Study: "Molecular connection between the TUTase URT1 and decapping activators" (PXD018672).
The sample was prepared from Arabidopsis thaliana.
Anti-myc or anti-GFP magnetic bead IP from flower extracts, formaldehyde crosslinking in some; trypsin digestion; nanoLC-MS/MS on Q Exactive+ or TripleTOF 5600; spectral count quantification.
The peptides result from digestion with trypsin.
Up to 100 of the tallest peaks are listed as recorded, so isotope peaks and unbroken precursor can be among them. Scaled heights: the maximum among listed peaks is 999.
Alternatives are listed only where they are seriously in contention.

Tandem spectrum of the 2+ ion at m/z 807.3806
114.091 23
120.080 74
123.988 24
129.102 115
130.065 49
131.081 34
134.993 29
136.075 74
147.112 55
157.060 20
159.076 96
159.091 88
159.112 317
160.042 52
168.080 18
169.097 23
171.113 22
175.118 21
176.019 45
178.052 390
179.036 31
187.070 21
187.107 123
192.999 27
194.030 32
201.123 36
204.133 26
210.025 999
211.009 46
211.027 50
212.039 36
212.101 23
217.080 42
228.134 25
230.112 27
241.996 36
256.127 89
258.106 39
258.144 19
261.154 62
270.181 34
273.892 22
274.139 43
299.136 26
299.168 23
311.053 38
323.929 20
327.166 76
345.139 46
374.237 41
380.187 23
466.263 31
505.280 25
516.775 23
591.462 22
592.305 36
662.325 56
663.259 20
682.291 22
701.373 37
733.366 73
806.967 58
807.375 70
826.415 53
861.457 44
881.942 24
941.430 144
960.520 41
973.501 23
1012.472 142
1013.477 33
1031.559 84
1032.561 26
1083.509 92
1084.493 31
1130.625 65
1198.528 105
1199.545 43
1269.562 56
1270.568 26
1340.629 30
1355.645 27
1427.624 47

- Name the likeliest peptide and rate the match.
    SVSAADAADSFSMLNK - secure, 99%

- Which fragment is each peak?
  - 120.080: F immonium
- 129.102: y1-H2O
- 147.112: y1
- 159.112: a2
- 169.097: b2-H2O
- 187.107: b2
- 212.101: internal SAA-H2O
- 230.112: internal SAA
- 256.127: b3-H2O
- 258.106: internal AAD
- 258.144: internal VSA
- 261.154: y2
- 274.139: b3
- 327.166: b4-H2O
- 345.139: internal SAAD
- 374.237: y3
- 505.280: y4
- 592.305: y5
- 807.375: p^2+
- 826.415: y7
- 941.430: y8
- 1012.472: y9
- 1013.477: y9 isotope
- 1083.509: y10
- 1198.528: y11
- 1269.562: y12
- 1270.568: y12 isotope
- 1340.629: y13
- 1427.624: y14

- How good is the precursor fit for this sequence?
  The calculated m/z comes out at 807.3774, for an error of +3.9 ppm.

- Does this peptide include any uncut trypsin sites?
  None were missed.

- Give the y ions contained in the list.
  y1, y2, y3, y4, y5, y7, y8, y9, y10, y11, y12, y13 and y14.